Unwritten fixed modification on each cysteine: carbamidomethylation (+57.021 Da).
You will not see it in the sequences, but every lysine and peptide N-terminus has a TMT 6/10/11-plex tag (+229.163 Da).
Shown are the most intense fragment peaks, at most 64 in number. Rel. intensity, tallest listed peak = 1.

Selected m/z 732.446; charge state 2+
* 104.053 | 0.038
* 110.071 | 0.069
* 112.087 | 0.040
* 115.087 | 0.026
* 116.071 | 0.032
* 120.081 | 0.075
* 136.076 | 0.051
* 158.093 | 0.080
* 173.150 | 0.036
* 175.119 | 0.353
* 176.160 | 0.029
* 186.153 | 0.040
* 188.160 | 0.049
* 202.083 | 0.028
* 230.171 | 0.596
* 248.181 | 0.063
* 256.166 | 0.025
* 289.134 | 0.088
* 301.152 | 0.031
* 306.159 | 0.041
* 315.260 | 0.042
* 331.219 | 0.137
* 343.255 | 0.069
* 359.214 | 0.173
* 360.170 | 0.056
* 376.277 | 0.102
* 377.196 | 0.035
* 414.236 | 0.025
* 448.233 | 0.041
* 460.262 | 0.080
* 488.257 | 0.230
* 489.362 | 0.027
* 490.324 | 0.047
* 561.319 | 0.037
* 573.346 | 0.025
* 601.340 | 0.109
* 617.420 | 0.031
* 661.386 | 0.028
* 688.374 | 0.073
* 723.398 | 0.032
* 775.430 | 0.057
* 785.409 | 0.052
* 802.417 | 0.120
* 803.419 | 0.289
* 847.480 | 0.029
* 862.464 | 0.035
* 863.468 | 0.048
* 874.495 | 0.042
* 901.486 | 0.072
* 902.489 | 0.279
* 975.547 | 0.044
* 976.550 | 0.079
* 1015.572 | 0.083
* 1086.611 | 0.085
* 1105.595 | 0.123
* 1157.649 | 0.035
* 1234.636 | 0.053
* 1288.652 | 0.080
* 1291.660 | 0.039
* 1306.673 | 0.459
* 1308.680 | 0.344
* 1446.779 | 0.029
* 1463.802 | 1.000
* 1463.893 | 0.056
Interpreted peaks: 376.277 -> y1; 489.362 -> y2; 617.420 -> y3; 343.255 -> b1; 490.324 -> b2; 847.480 -> b5; 315.260 -> a1; 1463.893 -> parent; 120.081 -> imm. F; 230.171 -> cleaved tag
Assignment: LFLEDQLK
ID confidence: highly likely
PTMs: only the fixed ones | Theoretical neutral mass: 1462.8801 Da | Bonds covered: 5 of 7 | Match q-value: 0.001 | Protein: Nesprin-2 (SYNE2, Q8WXH0) | Neutral mass: 1462.877 Da | Stretches of unproven order: L3-D5

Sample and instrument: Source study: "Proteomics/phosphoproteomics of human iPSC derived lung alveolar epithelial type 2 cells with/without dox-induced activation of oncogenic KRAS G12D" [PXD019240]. organism=Homo sapiens. Conditions of this sample: strain: iPSC line with NKX2-1 GFP and SFTPC tdTomato reporters; material: iPSC-derived alveolar epithelial type 2 cells; genotype: doxycycline-inducible KRAS G12D in AAVS1; extract: whole proteome; tmt mix: doxycycline vs vehicle. Digestion of the proteins employed trypsin. Instrument: Q Exactive HF-X. Peaks come from MaxQuant's processed lists, in which most multiply charged fragments are given as 1+.